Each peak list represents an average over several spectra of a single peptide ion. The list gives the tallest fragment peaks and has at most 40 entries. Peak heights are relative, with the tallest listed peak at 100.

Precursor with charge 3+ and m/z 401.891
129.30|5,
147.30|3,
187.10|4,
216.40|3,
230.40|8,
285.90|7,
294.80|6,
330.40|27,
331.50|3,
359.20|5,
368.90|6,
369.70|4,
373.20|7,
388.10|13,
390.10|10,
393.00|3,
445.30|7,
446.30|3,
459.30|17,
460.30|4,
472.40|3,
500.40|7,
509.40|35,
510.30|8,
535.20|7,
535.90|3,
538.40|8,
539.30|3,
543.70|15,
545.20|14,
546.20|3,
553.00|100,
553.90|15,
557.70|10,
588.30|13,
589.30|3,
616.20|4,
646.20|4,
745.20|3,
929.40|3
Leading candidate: VSKDDAEALKK
How sure: 99%
Cleavages seen: 7 of 10
Protein: Large ribosomal subunit protein bL12 (rplL, P0A7K2)
Location: 99-109
Protein's organism: Escherichia coli
Peak labels: 459.30 [y4], 588.30 [y5], 294.80 [y5(2+)], 330.40 [y6(2+)], 445.30 [y8(2+)], 509.40 [y9(2+)], 553.00 [y10(2+)], 187.10 [b2], 545.20 [b5], 616.20 [b6], 745.20 [b7], 373.20 [b7(2+)], 929.40 [b9], 543.70 [y10-H2O(2+)], 388.10 [y3 or y7(2+)], 460.30 [y4 iso1], 546.20 [b5 iso1], 589.30 [y5 iso1]

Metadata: Organism of origin: Escherichia coli. Fragmentation technique: CID. Low-resolution MS/MS; allow 0.5 m/z on fragment masses.